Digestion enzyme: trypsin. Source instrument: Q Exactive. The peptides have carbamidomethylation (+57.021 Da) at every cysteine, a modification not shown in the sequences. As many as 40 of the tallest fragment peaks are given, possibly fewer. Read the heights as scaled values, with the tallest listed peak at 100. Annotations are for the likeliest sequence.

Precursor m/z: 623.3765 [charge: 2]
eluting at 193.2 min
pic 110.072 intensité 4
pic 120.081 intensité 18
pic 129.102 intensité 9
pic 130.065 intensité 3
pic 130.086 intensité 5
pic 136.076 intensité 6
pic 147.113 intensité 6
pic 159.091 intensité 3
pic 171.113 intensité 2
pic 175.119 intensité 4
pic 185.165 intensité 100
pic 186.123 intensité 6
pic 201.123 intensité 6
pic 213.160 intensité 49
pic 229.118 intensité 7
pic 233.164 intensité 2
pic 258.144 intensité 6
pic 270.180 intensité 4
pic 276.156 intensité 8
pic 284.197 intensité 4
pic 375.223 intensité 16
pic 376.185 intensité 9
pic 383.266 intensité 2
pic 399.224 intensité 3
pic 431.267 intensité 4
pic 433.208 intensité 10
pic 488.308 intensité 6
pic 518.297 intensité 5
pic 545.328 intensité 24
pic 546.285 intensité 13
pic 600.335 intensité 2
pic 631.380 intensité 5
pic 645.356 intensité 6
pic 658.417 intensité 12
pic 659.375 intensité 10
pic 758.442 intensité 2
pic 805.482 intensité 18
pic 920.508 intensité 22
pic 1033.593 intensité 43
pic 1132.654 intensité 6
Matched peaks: 147.113 (y1) | 276.156 (y2) | 375.223 (y3) | 488.308 (y4) | 545.328 (y5) | 658.417 (y6) | 805.482 (y7) | 920.508 (y8) | 1033.593 (y9) | 1132.654 (y10) | 213.160 (b2) | 758.442 (b7) | 129.102 (y1-H2O) | 130.086 (y1-NH3) | 258.144 (y2-H2O) | 185.165 (a2) | 171.113 (LG internal) | 201.123 (LD-CO internal) | 229.118 (LD internal) | 270.180 (GLV internal) | 284.197 (LGL internal) | 376.185 (LDF internal) | 383.266 (LGLV internal) | 399.224 (GLVE internal) | 431.267 (FLGL internal) | 433.208 (DFLG internal) | 120.081 (immonium F)
ID: IVLDFLGLVEK
P(correct): 0.98
Precursor mass error: +0.3 ppm; Share of listed intensity explained: 85%; Bonds covered: 10 of 10; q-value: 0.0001